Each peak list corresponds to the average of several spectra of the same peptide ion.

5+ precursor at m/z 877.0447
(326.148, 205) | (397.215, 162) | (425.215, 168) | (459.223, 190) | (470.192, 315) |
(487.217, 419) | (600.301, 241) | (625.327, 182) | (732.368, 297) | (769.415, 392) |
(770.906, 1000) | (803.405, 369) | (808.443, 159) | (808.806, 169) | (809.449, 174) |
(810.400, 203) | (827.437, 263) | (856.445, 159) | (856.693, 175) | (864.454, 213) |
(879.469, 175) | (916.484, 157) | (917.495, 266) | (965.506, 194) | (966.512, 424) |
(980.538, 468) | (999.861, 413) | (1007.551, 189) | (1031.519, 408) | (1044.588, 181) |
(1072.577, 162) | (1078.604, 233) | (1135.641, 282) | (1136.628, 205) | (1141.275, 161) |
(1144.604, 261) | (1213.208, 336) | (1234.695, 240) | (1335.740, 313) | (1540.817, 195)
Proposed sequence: SGDNIILNMPN[+0.9840]N[+0.9840]VTFDSSSATLKPAGANTLTGVAMVLKEYPK (tentative, 50%)
Annotation:
- 459.223: a5
- 470.192: b5-NH3
- 487.217: b5
- 600.301: b6
- 810.400: b8-NH3
- 827.437: b8
- 980.538: y19 2+
- 999.861: y29 3+
- 1044.588: y20 2+
- 1078.604: y9
- 1234.695: y11
- 1335.740: y12

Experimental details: Species sampled: Escherichia coli. Fragmented by HCD.